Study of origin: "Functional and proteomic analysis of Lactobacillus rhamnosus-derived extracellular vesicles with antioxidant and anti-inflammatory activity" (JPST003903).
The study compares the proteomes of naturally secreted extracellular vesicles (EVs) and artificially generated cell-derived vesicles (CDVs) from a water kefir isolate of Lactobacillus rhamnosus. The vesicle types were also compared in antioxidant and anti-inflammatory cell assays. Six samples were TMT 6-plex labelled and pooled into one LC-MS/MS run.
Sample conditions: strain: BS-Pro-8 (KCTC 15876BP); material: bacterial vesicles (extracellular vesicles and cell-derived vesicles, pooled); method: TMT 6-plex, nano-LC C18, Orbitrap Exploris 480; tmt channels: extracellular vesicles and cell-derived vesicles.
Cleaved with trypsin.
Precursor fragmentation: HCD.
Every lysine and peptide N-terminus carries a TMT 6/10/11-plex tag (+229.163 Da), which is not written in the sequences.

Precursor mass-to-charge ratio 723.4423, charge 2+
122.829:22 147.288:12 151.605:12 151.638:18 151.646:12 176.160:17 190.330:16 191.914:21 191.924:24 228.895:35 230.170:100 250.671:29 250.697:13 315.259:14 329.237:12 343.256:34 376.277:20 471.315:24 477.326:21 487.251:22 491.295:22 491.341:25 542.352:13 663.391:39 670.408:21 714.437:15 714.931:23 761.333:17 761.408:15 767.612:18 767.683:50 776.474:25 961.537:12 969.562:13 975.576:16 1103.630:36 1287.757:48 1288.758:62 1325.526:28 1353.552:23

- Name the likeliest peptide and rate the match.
  LQAQLGETK (99%)

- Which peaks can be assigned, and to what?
  230.170: intact tag; 315.259: a_1; 343.256: b_1; 376.277: y_1; 471.315: b_2; 477.326: y_2; 542.352: b_3; 663.391: y_4; 670.408: b_4; 714.437: parent-H2O²⁺; 714.931: parent-NH3²⁺; 776.474: y_5; 969.562: b_7; 975.576: y_7; 1103.630: y_8

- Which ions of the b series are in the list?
  b1, b2, b3, b4 and b7.

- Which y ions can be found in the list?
  y1, y2, y4, y5, y7 and y8.

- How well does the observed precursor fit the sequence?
  The error is +3.1 ppm relative to the theoretical m/z of 723.4400.